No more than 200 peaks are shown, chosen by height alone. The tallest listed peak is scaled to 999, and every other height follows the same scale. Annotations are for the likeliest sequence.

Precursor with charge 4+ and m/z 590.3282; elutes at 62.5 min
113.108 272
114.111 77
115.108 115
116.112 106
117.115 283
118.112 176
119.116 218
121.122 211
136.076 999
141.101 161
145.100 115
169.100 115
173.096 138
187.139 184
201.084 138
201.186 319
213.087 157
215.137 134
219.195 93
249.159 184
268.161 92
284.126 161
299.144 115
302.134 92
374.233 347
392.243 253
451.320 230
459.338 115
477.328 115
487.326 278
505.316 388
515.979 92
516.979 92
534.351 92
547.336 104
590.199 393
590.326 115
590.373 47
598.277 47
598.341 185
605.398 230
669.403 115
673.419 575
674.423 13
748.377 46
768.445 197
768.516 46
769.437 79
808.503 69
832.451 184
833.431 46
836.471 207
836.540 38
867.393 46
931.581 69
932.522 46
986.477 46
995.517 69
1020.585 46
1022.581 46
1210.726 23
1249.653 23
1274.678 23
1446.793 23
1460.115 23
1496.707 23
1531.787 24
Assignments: {"451.32": "y1", "598.34": "y2", "669.40": "y3", "832.45": "y4", "995.52": "y5", "392.24": "b1", "673.42": "b4", "836.47": "b5", "1020.59": "b7", "534.35": "y2-CH4SO", "487.33": "b2-H2O", "477.33": "a2", "590.33": "prec^4+", "284.13": "internal AET-H2O", "302.13": "internal AET", "136.08": "immonium Y", "113.11": "tag reporter", "114.11": "tag reporter", "115.11": "tag reporter", "116.11": "tag reporter", "117.12": "tag reporter", "118.11": "tag reporter", "119.12": "tag reporter", "121.12": "tag reporter", "674.42": "b4 iso1"}
Peptide: [iTRAQ8plex]-SIPAYLAETLYYAM[Oxidation]K[iTRAQ8plex]
Conf.: 0.99
Other contenders: none
Modified residues: an iTRAQ 8-plex tag on the N-terminus, oxidation on M14 and an iTRAQ 8-plex tag on K15 | Monoisotopic mass: 2357.2802 Da | Precursor mass error: +1.5 ppm | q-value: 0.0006 | Source protein: Annexin A5 (ANXA5, P08758) | Residues: 246-260 | Order taken from the database: I2-A4, L6-A7, E8-L10

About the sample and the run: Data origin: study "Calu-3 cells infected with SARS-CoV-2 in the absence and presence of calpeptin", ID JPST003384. Sample: Homo sapiens. Conditions of this sample: strain: Calu-3; material: cells. Digestion: trypsin. Tandem mass spectra were obtained on TripleTOF 5600.